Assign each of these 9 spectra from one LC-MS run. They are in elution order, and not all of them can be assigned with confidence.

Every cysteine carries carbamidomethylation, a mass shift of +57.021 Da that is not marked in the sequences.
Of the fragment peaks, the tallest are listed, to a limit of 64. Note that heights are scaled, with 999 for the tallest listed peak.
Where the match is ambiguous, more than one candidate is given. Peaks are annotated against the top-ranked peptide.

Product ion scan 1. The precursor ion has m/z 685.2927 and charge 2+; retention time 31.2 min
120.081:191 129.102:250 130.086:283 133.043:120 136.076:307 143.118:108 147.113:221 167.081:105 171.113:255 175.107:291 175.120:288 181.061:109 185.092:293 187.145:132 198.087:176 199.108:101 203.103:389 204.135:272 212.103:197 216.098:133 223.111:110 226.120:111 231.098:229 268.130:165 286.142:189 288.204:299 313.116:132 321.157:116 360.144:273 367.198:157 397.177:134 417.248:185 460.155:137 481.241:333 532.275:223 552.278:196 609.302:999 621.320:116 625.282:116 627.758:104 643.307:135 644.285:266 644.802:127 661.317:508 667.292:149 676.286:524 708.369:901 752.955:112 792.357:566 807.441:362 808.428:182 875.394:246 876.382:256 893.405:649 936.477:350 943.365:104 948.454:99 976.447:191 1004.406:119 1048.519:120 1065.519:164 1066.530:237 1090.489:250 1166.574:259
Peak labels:
ion	m/z
y1 +R	175.120
y2 +L	288.204
y3 +E	417.248
y4 +D	532.275
y5 +E	661.317
y6 +M	792.357
y7 +T	893.405
b2 +QS	216.098
y5-H2O	643.307
y5-NH3	644.285
y7-H2O	875.394
y7-NH3	876.382
y8-CH4SO	976.447
y9-CH4SO	1090.489
b2-H2O	198.087
b3-NH3	313.116
b4-NH3	460.155
parent-H2O++	676.286
Best candidate: QSNM(ox)TMEDELR
Confidence in the match: very strong, 99%
Alternative assignments: nothing close
Theoretical neutral mass: 1368.5650 Da

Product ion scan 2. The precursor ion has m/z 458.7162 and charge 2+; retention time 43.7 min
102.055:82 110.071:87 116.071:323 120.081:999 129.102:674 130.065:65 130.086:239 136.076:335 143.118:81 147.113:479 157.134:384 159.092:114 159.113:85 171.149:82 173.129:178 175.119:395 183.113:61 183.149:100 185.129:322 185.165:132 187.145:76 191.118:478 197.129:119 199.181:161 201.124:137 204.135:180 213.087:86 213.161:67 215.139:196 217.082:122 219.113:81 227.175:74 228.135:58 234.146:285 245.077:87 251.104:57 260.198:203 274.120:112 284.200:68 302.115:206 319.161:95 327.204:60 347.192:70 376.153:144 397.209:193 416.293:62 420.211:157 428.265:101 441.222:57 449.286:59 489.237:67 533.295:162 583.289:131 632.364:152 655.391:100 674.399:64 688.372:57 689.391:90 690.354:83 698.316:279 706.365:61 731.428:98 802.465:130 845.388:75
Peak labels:
ion	m/z
y1 +K	147.113
y2 +S	234.146
y3 +Y	397.209
y4 +W	583.289
y5 +D	698.316
y6 +F	845.388
b2 +AF	219.113
y1-H2O	129.102
y1-NH3	130.086
a2	191.118
imm. F	120.081
imm. Y	136.076
imm. W	159.092
Best candidate: AFDWYSK
Confidence in the match: strong, 95%
Alternative assignments: nothing close
Theoretical neutral mass: 915.4127 Da

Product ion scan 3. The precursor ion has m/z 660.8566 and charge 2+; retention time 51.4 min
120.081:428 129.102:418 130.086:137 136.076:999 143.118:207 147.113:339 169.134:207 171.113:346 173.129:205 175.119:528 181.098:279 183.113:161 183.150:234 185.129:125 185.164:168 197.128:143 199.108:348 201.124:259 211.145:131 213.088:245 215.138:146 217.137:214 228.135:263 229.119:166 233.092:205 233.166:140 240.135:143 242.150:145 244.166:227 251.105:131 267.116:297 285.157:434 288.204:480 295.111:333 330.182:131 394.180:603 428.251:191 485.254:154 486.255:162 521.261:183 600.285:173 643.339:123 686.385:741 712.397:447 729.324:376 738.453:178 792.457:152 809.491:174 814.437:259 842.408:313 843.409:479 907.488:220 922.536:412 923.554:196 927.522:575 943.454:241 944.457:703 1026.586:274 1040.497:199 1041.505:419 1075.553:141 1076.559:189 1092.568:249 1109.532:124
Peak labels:
ion	m/z
y1 +R	175.119
y2 +I	288.204
y6	686.385
y7 +Q	814.437
y8 +L	927.522
y9 +V	1026.586
b2 +M(ox)F	295.111
b3 +V	394.180
b3-CH4SO	330.182
a2	267.116
imm. F	120.081
Best candidate: M(ox)FVLQPVSDIR
Confidence in the match: strong, 85%
Alternative assignments: nothing close
Theoretical neutral mass: 1319.6908 Da

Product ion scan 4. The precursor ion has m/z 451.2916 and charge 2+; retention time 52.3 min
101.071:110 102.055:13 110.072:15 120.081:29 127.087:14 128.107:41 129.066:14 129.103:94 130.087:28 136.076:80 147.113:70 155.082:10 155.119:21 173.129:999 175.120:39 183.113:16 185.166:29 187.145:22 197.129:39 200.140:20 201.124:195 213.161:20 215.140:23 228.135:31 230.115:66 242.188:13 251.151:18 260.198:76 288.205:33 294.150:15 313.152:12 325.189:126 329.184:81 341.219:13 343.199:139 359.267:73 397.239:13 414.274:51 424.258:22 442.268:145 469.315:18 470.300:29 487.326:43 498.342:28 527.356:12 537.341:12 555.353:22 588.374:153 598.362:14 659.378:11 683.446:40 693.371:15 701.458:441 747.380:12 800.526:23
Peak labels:
ion	m/z
y1 +K	147.113
y2 +I	260.198
y5 +LQS	588.374
y6 +L	701.458
y7 +V	800.526
b2 +TV	201.124
b5 +LLQ	555.353
y1-H2O	129.103
y1-NH3	130.087
y2-H2O	242.188
y6-H2O	683.446
b2-H2O	183.113
b5-H2O	537.341
a2	173.129
a5	527.356
int VL-CO	185.166
int VL	213.161
int LQS	329.184
int LLQS	442.268
imm. Q	101.071
Best candidate: TVLLQSIK
Confidence in the match: strong, 95%
Alternative assignments: nothing close
Theoretical neutral mass: 900.5644 Da

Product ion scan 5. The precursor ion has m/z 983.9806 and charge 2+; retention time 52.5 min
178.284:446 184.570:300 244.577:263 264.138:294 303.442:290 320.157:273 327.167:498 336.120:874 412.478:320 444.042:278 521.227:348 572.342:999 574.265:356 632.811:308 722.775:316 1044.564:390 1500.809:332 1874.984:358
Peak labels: no ion series assigned
Best candidate: no reliable match

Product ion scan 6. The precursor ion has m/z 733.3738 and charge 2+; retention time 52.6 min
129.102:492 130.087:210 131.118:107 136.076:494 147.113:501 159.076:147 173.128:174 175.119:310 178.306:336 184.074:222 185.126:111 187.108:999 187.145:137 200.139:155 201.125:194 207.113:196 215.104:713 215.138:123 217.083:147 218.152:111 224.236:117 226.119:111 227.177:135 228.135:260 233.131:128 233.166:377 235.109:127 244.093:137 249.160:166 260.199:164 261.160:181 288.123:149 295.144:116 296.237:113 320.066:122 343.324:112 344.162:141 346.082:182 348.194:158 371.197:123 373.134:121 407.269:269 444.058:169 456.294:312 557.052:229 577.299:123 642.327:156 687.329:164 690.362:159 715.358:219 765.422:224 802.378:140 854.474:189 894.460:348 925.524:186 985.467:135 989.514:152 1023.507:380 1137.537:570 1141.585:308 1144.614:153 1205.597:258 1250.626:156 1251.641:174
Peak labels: no ion series assigned
Best candidate: no reliable match

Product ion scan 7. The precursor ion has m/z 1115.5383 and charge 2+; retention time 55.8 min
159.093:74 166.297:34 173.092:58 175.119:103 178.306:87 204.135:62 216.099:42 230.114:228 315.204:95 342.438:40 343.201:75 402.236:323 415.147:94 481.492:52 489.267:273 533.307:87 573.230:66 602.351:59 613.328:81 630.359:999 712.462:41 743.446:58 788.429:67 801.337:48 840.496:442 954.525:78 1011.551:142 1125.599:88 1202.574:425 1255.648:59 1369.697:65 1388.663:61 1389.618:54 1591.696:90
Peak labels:
ion	m/z
y2 +GK	204.135
y4 +PT	402.236
y5 +S	489.267
y6 +L	602.351
y7 +W	788.429
y11	1202.574
b2 +TA	173.092
b3 +G	230.114
b4 +L	343.201
a4	315.204
int PSDD	415.147
imm. W	159.093
Best candidate: TAGLLGTNNGEPSDDWLSPTGK
Confidence in the match: strong, 90%
Alternative assignments: nothing close
Theoretical neutral mass: 2229.0550 Da

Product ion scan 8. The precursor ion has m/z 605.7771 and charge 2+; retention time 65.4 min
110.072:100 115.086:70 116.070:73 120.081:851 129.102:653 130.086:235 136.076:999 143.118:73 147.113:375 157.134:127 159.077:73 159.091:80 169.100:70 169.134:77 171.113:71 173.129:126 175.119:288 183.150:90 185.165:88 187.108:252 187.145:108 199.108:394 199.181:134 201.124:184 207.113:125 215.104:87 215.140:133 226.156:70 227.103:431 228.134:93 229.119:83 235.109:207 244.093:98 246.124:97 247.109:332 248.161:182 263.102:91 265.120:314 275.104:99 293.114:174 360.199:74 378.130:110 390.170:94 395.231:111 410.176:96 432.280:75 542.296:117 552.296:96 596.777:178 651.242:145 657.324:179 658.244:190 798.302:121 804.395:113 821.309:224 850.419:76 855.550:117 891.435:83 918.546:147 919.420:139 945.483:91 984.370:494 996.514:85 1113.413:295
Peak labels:
ion	m/z
y1 +K	147.113
y2 +T	248.161
y3 +F	395.231
y4 +F	542.296
y5 +D	657.324
y6 +F	804.395
y7 +D	919.420
y1-H2O	129.102
y1-NH3	130.086
b2-NH3	275.104
b5-H2O	651.242
int DFD	378.130
imm. F	120.081
imm. Y	136.076
Best candidate: QYDFDFFTK
Confidence in the match: very strong, 99%
Alternative assignments: nothing close
Theoretical neutral mass: 1209.5342 Da

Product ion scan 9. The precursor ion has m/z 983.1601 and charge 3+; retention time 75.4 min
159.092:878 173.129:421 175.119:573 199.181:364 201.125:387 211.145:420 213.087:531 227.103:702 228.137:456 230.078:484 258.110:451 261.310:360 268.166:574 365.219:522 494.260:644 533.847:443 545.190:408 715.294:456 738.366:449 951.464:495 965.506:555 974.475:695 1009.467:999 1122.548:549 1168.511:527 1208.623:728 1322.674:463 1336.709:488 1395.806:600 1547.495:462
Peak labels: no ion series assigned
Best candidate: no confident match

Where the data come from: Peptides were generated by digestion with trypsin. Instrument of acquisition: Orbitrap Fusion Lumos.